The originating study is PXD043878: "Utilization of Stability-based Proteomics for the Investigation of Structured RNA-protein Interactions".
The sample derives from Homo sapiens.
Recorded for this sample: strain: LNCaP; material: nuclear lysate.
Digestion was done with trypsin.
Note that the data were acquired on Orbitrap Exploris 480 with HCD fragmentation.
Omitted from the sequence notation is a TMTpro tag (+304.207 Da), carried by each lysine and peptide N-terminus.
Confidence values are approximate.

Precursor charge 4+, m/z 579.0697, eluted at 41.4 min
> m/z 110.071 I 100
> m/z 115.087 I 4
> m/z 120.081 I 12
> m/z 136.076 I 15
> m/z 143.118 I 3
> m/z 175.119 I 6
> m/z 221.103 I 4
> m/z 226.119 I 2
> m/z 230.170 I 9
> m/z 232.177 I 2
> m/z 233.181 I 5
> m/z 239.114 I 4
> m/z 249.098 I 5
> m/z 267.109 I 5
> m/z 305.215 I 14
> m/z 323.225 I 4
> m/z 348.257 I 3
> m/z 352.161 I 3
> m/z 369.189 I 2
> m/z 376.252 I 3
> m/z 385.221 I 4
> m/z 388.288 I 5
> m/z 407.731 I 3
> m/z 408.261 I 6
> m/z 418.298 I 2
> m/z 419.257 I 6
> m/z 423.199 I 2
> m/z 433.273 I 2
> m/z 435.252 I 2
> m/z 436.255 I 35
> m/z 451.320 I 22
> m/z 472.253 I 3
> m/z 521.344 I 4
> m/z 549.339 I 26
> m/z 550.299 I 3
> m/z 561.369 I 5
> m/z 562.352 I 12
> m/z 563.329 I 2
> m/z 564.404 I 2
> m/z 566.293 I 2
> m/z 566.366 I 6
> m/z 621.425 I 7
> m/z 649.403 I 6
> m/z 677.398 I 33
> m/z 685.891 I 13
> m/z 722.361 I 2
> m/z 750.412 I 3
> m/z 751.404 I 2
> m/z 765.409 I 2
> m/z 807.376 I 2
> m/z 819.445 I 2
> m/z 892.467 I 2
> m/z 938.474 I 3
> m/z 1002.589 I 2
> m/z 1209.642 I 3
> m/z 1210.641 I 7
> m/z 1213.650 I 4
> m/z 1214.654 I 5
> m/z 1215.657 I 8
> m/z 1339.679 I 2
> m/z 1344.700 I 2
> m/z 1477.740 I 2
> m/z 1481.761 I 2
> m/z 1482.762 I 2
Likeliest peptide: MLQHEPDRAFYGLK
Confidence in the match: firm, 99%
Mods: only the fixed ones | Formula: C93[13C]14H167N23[15N]4O27S | Calculated mass: 2312.2597 Da | Matched intensity: 68% | From protein: Protein pelota homolog (PELO, Q9BRX2) | Protein positions: 284-297 | Organism: Homo sapiens
Labelled peaks: imm. H = 110.07; imm. F = 120.08; imm. Y = 136.08; internal HE-CO = 239.11; internal HE-H2O = 249.10; internal HE = 267.11; intact tag = 305.22; internal PDR = 369.19; b_4^2 = 407.73; a_1 = 408.26; b_1 = 436.26; y_1 = 451.32; b_5^2 = 472.25; a_2 = 521.34; b_2 = 549.34; y_2 = 564.40; y_3 = 621.43; a_3 = 649.40; b_3 = 677.40; y_9^2 = 685.89; y_10^2 = 750.41; y_6 = 1002.59